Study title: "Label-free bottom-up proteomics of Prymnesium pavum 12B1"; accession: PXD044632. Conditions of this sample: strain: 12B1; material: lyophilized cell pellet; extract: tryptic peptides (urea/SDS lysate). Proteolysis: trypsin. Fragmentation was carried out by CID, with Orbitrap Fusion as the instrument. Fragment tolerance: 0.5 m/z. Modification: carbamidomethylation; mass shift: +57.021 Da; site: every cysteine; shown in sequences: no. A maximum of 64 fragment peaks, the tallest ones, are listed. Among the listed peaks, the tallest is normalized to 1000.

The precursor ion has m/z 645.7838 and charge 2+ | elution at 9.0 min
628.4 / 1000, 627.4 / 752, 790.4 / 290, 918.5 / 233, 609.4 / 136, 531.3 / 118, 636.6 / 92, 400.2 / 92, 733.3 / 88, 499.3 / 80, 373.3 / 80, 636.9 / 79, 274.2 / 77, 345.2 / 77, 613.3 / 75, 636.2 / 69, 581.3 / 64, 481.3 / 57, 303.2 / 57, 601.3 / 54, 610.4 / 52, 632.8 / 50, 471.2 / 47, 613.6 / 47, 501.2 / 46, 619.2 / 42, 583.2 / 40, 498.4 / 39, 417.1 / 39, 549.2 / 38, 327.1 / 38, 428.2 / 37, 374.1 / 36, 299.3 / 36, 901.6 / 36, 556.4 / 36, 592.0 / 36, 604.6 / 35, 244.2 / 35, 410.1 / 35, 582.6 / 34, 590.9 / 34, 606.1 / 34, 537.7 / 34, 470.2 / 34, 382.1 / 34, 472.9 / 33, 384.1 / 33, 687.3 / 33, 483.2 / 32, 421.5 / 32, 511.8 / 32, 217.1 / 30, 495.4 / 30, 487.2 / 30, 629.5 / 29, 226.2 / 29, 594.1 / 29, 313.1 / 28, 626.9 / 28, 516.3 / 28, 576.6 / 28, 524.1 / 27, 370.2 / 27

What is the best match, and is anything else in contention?
SEGVQGSDGGGGGAR
Conf.: 99%
Next best: none in contention

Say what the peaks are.
217.1: b2, 274.2: b3, 303.2: y3, 345.2: a4, 373.3: b4, 400.2: y5-NH3, 483.2: b5-H2O, 501.2: b5, 531.3: y7, 627.4: b7-H2O, 628.4: b7-NH3 or y8-H2O, 636.6: precursor-H2O 2+, 733.3: y9, 790.4: y10, 918.5: y11

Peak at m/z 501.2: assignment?
The ion at m/z 501.2 is b5, corresponding to the first 5 residues (SEGVQ), charge 1+.

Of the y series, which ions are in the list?
y3, y7, y9, y10 and y11.

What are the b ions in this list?
b2, b3, b4 and b5.